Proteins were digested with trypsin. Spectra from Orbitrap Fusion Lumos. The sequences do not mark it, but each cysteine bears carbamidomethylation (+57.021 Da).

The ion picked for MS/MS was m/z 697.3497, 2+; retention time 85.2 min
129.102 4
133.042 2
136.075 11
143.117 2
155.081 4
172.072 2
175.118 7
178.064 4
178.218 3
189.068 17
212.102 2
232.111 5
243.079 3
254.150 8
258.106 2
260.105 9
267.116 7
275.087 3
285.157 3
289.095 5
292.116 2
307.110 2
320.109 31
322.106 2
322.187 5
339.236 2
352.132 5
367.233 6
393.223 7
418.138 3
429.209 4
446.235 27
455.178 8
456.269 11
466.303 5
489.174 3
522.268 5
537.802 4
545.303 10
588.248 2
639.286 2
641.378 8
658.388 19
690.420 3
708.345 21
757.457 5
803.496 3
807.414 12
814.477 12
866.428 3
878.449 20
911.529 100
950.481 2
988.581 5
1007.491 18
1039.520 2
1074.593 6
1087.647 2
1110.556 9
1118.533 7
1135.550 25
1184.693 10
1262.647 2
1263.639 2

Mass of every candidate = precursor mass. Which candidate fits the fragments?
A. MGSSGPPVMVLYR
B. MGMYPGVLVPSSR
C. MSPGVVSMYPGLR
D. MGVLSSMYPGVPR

B, sequence MGMYPGVLVPSSR.

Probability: 99%
Fragment assignments: 911.53 (y9), 320.11 (b3), 446.24 (y4), 658.39 (y6), 189.07 (b2), 814.48 (y8), 456.27 (y9 2+), 136.08 (imm Y), 545.30 (y5), 254.15 (int(PGV)), 175.12 (y1), 1074.59 (y10), 367.23 (int(PGVL)), 352.13 (int(GMY)), 466.30 (int(PGVLV)), 757.46 (y7), 155.08 (int(PG)), 537.80 (y10 2+), 429.21 (y4-NH3), 1262.65 (y12), 292.12 (a3)
Likely interfering peptide: VCQEAVWEAFR, charge 2, m/z 697.83; its peaks: 260.11 (b2), 322.19 (y2), 393.22 (y3), 522.27 (y4), 588.25 (b5), 708.35 (y5), 807.41 (y6), 878.45 (y7), 1007.49 (y8), 1135.55 (y9)